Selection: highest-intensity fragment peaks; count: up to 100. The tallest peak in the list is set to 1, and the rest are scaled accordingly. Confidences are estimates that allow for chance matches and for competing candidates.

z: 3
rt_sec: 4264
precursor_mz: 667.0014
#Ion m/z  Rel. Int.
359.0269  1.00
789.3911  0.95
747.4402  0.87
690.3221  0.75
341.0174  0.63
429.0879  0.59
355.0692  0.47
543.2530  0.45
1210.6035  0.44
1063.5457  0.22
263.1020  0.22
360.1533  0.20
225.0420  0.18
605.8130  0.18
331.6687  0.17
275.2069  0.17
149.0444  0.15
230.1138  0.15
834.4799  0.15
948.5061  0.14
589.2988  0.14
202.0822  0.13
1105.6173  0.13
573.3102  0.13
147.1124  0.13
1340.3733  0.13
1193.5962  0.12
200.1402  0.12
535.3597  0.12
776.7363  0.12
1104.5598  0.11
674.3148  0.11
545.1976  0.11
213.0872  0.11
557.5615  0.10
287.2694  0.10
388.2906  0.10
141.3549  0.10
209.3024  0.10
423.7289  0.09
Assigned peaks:
* 147.1124 = y1 +K
* 275.2069 = y2 +K
* 388.2906 = y3 +L
* 535.3597 = y4 +F
* 747.4402 = y6 +PD
* 834.4799 = y7 +S
* 948.5061 = y8 +N
* 1063.5457 = y9 +D
* 1210.6035 = y10 +F
* 605.8130 = y10^2
* 543.2530 = b5
* 690.3221 = b6 +F
* 789.3911 = b7 +V
* 1193.5962 = y10-NH3
* 202.0822 = internal-NS
* 213.0872 = internal-PD
* 263.1020 = internal-DF
* 360.1533 = internal-PDF
Candidate sequences: {"KQGNDFVFDNSPDFLKK": "99%"}
Mods: none
Formula: C91H135N23O28
Theoretical neutral mass: 1997.9847 Da
Precursor error: -1.2 ppm
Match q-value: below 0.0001
From protein: Aldo-keto reductase IolS (iolS, P46336)
Precursor neutral mass: 1997.982 Da
Order not shown by the fragments: K1-D5, P12-D13

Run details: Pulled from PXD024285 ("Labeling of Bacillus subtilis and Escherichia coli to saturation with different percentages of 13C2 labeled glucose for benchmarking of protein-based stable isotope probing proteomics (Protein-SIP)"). Species listed for the study: Escherichia coli and Bacillus subtilis subsp. subtilis 6051-HGW. Sample details: strain: ATCC 6051; material: cells; medium: Bacillus minimal medium with glucose; treatment: glucose-2-13C labeling; dose: 0% 13C2 glucose (natural abundance). For digestion, trypsin was used. The mass spectrometer used was Q Exactive Plus, with HCD as the fragmentation method.